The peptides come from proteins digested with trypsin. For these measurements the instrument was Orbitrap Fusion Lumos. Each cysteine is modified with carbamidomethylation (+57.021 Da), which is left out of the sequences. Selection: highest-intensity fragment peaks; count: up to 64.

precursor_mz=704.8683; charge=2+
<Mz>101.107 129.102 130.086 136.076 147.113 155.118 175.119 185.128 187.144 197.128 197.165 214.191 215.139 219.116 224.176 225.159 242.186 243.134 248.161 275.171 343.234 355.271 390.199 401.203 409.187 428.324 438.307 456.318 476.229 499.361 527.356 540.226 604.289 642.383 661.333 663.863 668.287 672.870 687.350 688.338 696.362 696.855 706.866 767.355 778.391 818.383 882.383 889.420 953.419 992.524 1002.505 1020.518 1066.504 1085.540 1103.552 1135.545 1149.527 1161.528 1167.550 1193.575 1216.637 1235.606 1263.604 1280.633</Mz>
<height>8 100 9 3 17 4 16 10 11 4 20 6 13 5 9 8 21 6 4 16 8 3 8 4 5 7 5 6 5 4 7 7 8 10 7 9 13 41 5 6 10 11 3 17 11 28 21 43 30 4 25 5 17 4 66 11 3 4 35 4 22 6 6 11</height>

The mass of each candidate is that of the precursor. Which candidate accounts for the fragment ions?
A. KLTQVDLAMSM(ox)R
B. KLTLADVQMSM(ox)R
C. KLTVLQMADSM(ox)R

It is B, KLTLADVQMSM(ox)R.

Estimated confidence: probable
Not ruled out: KLTLADVQM(ox)SMR | unlikely
Explained peaks (best match):
- y1 +R, 175.12
- y3 +SM(ox), 409.19
- y4 +M, 540.23
- y5 +Q, 668.29
- y6 +V, 767.36
- y7 +D, 882.38
- y8 +A, 953.42
- y9 +L, 1066.50
- y10 +T, 1167.55
- y11 +L, 1280.63
- b2 +KL, 242.19
- b3 +T, 343.23
- b4 +L, 456.32
- b5 +A, 527.36
- b6 +D, 642.38
- y4-CH4SO, 476.23
- y5-CH4SO, 604.29
- y7-CH4SO, 818.38
- y8-CH4SO, 889.42
- y9-CH4SO, 1002.51
- y10-CH4SO, 1103.55
- y11-CH4SO, 1216.64
- y11-NH3, 1263.60
- b2-H2O, 224.18
- b2-NH3, 225.16
- b4-H2O, 438.31
- a1, 101.11
- a2, 214.19
- a4, 428.32
- a5, 499.36
- p-CH4SO++, 672.87
- p-NH3++, 696.36
- internal TLAD, 401.20
Probable co-eluting peptide: RMVYVELEDGAK [z=2] - y1 147.11, y3 275.17, y4 390.20, b6 778.39, b8 1020.52, b9 1135.55